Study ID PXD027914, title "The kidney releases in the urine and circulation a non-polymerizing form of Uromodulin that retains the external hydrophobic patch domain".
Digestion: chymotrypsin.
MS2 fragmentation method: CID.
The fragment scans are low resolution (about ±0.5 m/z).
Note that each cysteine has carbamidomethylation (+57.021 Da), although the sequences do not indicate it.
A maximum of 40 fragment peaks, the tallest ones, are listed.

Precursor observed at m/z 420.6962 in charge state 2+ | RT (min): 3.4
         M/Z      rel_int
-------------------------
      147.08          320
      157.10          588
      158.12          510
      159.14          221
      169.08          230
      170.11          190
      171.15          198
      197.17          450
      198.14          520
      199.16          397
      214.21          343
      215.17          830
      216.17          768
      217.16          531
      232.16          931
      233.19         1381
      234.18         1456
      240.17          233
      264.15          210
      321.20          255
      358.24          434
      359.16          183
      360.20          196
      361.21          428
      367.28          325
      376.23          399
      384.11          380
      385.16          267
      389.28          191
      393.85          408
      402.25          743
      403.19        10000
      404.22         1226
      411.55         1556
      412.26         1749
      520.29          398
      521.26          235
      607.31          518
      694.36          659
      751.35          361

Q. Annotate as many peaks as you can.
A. y2 +GA at 147.08; y3 +S at 234.18; y4 +S at 321.20; b4 at 520.29; b5 +S at 607.31; b6 +S at 694.36; b7 +G at 751.35; parent-H2O++ at 411.55

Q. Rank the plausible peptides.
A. YREASSGA (confident)